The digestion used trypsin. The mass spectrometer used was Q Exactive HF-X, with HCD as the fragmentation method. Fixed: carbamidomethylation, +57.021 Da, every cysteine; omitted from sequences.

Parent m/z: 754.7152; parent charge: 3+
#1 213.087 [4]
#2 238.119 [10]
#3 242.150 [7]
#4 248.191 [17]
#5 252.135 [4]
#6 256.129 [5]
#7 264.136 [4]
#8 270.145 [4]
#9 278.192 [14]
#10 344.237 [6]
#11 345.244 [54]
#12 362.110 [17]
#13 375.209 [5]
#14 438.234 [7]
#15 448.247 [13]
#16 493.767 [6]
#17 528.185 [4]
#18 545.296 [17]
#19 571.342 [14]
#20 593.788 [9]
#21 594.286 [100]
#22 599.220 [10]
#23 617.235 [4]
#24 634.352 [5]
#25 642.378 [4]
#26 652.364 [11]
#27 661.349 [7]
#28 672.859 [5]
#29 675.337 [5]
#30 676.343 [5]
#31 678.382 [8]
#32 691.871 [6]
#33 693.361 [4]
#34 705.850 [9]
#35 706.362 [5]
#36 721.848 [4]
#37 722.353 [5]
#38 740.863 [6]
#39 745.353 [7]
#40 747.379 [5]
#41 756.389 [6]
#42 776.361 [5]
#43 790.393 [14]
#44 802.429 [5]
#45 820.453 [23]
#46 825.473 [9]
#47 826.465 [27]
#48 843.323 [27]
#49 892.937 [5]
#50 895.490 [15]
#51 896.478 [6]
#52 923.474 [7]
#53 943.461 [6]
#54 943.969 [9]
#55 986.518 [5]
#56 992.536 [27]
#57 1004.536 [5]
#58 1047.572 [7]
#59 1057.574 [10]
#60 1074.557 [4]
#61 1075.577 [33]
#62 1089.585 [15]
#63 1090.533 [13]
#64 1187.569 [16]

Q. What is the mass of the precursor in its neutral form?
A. First m/z − 1.00728, then × 3: 2261.124 Da.

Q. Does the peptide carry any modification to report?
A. Yes, the peptide bears a SILAC label on K3, phosphorylation on S14 and a SILAC label on K22.

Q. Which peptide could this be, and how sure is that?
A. YSK[+4.0251]PTAPAPSAPPS[+79.9663]PSAPEPPK[+4.0251] - firm

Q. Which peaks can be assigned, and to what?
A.
| m/z | ion |
|---|---|
| 238.12 | internal APS-H2O |
| 248.19 | y2 |
| 252.14 | internal PTA-H2O |
| 256.13 | internal APS |
| 270.15 | internal PTA |
| 345.24 | y3 |
| 362.11 | internal PPS[+79.9663] |
| 375.21 | b7 2+ |
| 438.23 | internal PTAPA |
| 448.25 | y9-H3PO4 2+ |
| 493.77 | b10-H2O 2+ |
| 545.30 | y11-H3PO4 2+ |
| 571.34 | y5 |
| 594.29 | y11 2+ |
| 617.24 | internal PSAPPS[+79.9663] |
| 634.35 | b6-H2O |
| 642.38 | y6 |
| 652.36 | b6 |
| 672.86 | y14-H3PO4 2+ |
| 721.85 | y14 2+ |
| 722.35 | y14 2+ 13C |
| 820.45 | b8 |
| 826.47 | y8 |
| 895.49 | y9-H3PO4 |
| 986.52 | b10-H2O |
| 992.54 | y10-H3PO4 |
| 1004.54 | b10 |
| 1057.57 | b11-H2O |
| 1075.58 | b11 |
| 1089.59 | y11-H3PO4 |
| 1187.57 | y11 |

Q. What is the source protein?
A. Protein AF-17 (MLLT6, P55198), residues 369 to 390.

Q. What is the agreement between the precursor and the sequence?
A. Using the theoretical m/z of 754.7146, one obtains an error of +0.7 ppm.

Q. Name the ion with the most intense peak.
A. It is y11 2+ at m/z 594.286: the last 11 residues (PPSPSAPEPPK), charge 2+.

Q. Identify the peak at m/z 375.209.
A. Peak at m/z 375.209, assigned b7 2+: the first 7 residues (YSKPTAP), charge 2+.